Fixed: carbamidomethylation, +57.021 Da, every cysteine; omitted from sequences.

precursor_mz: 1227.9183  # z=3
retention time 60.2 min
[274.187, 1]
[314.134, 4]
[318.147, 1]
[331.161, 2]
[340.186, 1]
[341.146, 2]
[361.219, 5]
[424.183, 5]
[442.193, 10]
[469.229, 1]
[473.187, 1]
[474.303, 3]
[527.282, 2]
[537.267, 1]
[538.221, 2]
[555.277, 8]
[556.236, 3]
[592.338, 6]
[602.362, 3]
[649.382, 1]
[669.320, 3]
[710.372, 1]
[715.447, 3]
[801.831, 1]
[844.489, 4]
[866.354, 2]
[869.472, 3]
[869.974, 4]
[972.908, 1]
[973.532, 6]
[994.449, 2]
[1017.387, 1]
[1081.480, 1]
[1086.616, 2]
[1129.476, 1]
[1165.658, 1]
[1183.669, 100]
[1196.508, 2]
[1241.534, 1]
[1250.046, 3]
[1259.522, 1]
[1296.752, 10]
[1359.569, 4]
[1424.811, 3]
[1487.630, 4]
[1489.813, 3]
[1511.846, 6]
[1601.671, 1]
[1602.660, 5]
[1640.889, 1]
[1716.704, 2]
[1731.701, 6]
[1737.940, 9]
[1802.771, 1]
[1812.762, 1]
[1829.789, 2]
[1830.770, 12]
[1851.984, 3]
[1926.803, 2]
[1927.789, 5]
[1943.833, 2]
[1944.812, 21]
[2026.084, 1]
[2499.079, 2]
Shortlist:
  DLN[Deamidated]ELEAAHSDYQDEVNPESQIPIEELQLSVR [90%]
Theoretical neutral mass: 3680.7330 Da | Precursor error: +0.0 ppm | Cleavages seen: 23 of 31 | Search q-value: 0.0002 | Observed mass: 3680.733 Da | Order not shown by the fragments: D1-E4, L5-H9, V31-R32
Matched peaks:
274.187: y2
314.134: internal PES
340.186: internal PIE
341.146: internal NPE
361.219: y3
442.193: internal PESQ
469.229: internal PIEE
473.187: b4
474.303: y4
555.277: internal PESQI
592.338: y10++
602.362: y5
710.372: internal PIEELQ
715.447: y6
801.831: b14++
844.489: y7
866.354: b15++
869.472: y15++
869.974: y15++ isotope
972.908: b17++
973.532: y8
994.449: b9
1081.480: b10
1086.616: y9
1129.476: b20++
1165.658: y10-H2O
1183.669: y10
1196.508: b11
1241.534: b22-NH3++
1250.046: b22++
1296.752: y11
1359.569: b12
1424.811: y12
1487.630: b13
1511.846: y13
1602.660: b14
1640.889: y14
1731.701: b15
1737.940: y15
1802.771: a16
1812.762: b16-H2O
1830.770: b16
1851.984: y16
1926.803: b17-H2O
1927.789: b17-NH3
1944.812: b17
2499.079: b22

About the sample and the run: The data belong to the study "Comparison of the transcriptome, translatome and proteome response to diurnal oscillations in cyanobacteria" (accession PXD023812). The sample originates from Synechocystis sp. PCC 6803 substr. GT-I. The sample: strain: PCC 6803 substrain GT-I; material: cells; medium: BG-11; setting: turbidostat photobioreactor, artificial day-night light regime, 7% CO2. The peptides come from proteins digested with trypsin. Instrument used: Q Exactive HF. Fragmentation used: HCD.